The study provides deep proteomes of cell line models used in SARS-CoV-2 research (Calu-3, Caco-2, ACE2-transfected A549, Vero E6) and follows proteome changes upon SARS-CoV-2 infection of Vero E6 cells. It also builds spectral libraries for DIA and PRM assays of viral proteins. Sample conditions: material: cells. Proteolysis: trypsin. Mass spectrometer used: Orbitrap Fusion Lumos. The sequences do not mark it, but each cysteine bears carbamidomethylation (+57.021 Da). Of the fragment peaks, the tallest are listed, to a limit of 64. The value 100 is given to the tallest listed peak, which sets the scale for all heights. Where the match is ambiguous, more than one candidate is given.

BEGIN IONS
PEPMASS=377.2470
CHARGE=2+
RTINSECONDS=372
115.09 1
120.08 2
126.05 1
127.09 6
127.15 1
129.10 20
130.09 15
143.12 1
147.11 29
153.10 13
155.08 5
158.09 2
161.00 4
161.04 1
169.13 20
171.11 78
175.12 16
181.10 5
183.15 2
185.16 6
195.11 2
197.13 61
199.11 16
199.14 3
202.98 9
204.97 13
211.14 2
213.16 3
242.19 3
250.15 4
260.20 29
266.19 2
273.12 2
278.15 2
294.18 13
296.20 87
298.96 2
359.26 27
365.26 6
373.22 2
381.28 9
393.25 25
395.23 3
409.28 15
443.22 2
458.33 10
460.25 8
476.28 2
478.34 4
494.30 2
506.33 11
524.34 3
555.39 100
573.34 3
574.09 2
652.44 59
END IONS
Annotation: y1+ at 147.11; y2+ at 260.20; y3+ at 359.26; y4+ at 458.33; y5+ at 555.39; y6+ at 652.44; b2+ at 199.11; b4+ at 395.23; b5+ at 494.30; y1-H2O+ at 129.10; y1-NH3+ at 130.09; y2-H2O+ at 242.19; b2-H2O+ at 181.10; b3-H2O+ at 278.15; b5-H2O+ at 476.28; a2+ at 171.11; PV-CO internal at 169.13; VI-CO internal at 185.16; PP internal at 195.11; PV internal at 197.13; VV internal at 199.14; VI internal at 213.16; PPV internal at 294.18; PVV internal at 296.20; PPVV internal at 393.25; PVVI internal at 409.28; PPVVI internal at 506.33
Putative IDs:
  TPPVVIK: 99%
Modified residues: none
Elemental formula: C36H64N8O9
Monoisotopic mass: 752.4796 Da
Intensity explained: 84%
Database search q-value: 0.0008